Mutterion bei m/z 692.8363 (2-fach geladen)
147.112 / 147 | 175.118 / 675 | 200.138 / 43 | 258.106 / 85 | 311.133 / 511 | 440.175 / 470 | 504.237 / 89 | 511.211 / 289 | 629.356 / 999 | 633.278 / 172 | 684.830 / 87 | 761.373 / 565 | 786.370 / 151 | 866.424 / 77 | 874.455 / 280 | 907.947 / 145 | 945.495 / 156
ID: (pyro)-QAQEAIKEEAER 99%
Error: -3.6 ppm
Backbone bonds with an ion: 7 of 11
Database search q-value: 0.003
Measured neutral mass: 1383.658 Da
Fragment assignments: 175.118 (y1), 258.106 (internal QE), 311.133 (b3), 440.175 (b4), 504.237 (y4), 511.211 (b5), 633.278 (y5), 761.373 (y6), 874.455 (y7), 945.495 (y8)

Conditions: The proteins were cleaved with trypsin. Acquired on Q Exactive.